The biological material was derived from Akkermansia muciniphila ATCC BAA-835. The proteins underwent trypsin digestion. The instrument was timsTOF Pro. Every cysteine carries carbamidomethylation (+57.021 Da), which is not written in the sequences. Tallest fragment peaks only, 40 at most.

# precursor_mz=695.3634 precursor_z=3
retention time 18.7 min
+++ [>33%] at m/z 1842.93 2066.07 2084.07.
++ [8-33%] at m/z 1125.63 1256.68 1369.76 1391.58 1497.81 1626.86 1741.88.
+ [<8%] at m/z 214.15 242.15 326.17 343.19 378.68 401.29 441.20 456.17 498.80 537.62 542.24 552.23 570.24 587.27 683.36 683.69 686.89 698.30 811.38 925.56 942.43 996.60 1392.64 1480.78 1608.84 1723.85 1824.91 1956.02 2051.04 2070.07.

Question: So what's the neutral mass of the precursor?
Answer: With 1.00728 as the proton mass, (m/z − 1.00728) × 3 = 2083.068 Da.

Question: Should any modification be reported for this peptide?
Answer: The answer is no.

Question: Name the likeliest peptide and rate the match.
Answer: QLTDEQLMEAGVRPDLIR
Match probability: 99%

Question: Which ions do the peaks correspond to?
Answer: b2 242.15; b3-NH3 326.17; b3 343.19; y3 401.29; b4-NH3 441.20; y9^2+ 498.80; b5-NH3 570.24; b5 587.27; b6-NH3 698.30; b7-NH3 811.38; y8 925.56; b8-NH3 942.43; y9 996.60; y10 1125.63; y11 1256.68; y12 1369.76; y13-NH3 1480.78; y13 1497.81; y14-H2O 1608.84; y14 1626.86; y15-H2O 1723.85; y15 1741.88; y16-H2O 1824.91; y16 1842.93; y17 1956.02; prec 2084.07

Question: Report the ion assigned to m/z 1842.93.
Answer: m/z 1842.93: y16, the last 16 residues (TDEQLMEAGVRPDLIR), charge 1+.

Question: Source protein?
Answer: O-acetylhomoserine/O-acetylserine sulfhydrylase (Amuc_0790, B2UQ89), residues 393 to 410.

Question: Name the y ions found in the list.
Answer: y3, y8, y9, y10, y11, y12, y13, y14, y15, y16 and y17.

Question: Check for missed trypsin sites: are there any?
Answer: There are none.